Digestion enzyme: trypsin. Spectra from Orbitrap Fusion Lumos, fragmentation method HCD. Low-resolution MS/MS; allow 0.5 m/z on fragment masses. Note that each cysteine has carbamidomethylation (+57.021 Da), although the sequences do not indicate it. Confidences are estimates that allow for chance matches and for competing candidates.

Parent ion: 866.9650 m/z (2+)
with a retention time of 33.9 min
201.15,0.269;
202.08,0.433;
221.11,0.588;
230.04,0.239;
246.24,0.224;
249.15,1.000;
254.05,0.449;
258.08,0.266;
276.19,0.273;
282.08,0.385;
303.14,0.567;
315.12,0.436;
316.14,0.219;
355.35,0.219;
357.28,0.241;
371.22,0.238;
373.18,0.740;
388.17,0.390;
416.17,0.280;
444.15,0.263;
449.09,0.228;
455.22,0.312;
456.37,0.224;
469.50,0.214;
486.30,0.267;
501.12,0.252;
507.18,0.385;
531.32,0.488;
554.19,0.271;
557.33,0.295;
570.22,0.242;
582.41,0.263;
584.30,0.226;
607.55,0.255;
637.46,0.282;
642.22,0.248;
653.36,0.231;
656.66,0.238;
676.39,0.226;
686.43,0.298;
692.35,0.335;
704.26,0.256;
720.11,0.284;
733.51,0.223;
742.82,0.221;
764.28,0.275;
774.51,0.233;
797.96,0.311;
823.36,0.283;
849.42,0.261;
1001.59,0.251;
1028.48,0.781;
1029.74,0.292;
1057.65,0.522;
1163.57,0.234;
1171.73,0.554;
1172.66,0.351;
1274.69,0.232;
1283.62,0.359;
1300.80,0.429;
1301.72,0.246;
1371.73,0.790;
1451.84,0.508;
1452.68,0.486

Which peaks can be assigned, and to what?
- 303.14: y2+
- 531.32: y4+
- 1057.65: y9+
- 1171.73: y10+
- 1300.80: y11+
- 1371.73: y12+
- 686.43: y12++
- 249.15: b2+
- 676.39: b6+
- 733.51: b7+
- 221.11: a2+
- 1172.66: y10+ M+1
- 1301.72: y11+ M+1

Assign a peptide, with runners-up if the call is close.
TFIAENGNILEIDKR
Est. probability: 99%